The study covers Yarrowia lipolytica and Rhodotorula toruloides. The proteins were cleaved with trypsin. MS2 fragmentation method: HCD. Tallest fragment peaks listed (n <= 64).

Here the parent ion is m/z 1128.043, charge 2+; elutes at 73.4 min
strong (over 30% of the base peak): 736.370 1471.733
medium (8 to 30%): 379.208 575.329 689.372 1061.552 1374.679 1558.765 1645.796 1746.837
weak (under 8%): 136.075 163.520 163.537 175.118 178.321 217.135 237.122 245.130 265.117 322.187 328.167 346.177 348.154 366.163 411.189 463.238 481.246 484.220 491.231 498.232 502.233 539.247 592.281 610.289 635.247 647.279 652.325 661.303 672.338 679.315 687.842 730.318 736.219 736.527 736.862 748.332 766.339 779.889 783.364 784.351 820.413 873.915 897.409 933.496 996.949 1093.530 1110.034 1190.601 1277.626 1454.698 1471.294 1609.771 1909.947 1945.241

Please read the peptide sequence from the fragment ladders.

The precursor has m/z 1128.043 and charge 2+, which gives a neutral mass of 2254.071 Da.

y series (read from the C-terminus; start 19.018, water plus a proton):
y1 175.118: +156.100 = R
y2 322.187: +147.069 = F
y3 379.208: +57.021 = G
y5 575.329: +196.121 = a mass that would fit P + V
y6 689.372: +114.043 = N
y7 820.413: +131.041 = M
y8 933.496: +113.083 = L/I
y9 1061.552: +128.056 = Q
y10 1190.601: +129.049 = E
y11 1277.626: +87.025 = S
y12 1374.679: +97.053 = P
y13 1471.733: +97.054 = P
y14 1558.765: +87.032 = S
y15 1645.796: +87.031 = S
y16 1746.837: +101.041 = T
Subtract the last y ion from the whole peptide (MH+): 508.24 = an unread stretch

From a start of one proton (1.007), the b ions read from the N-terminal end:
b2 245.130: +244.123 = a mass that would fit F + P, or L/I + M
b3 346.177: +101.047 = T
b5 610.289: +264.112 = a mass that would fit T + Y
b7 784.351: +174.062 = possibly S + S

Between the cleavages of b 346.177 and y 1746.837, by the precursor mass: 163.07 = Y

From these steps alone: [244.123 Da]TYTSSPPSEQLMN[196.121 Da]GFR. L stands for leucine or isoleucine, which have the same mass.

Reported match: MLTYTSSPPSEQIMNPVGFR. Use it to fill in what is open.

The gap of 244.123 is ML, calculated 244.125.
The gap of 196.121 is PV, calculated 196.121.
The peptide's calculated mass is 2254.076 Da.

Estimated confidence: 0.99
Peak annotations:
175.118: y1
322.187: y2
379.208: y3
575.329: y5
689.372: y6
820.413: y7
933.496: y8
1061.552: y9
1190.601: y10
1277.626: y11
1374.679: y12
687.842: y12^2
1471.733: y13
736.370: y13^2
1558.765: y14
779.889: y14^2
1645.796: y15
1746.837: y16
245.130: b2
346.177: b3
610.289: b5
784.351: b7
672.338: y6-NH3
1454.698: y13-NH3
328.167: b3-H2O
491.231: b4-H2O
592.281: b5-H2O
679.315: b6-H2O
766.339: b7-H2O
217.135: a2
237.122: int. TY-CO
265.117: int. TY
348.154: int. TYT-H2O
366.163: int. TYT
411.189: int. PPSE
502.233: int. EQIM
539.247: int. PPSEQ
652.325: int. PPSEQI
136.075: Imm-Y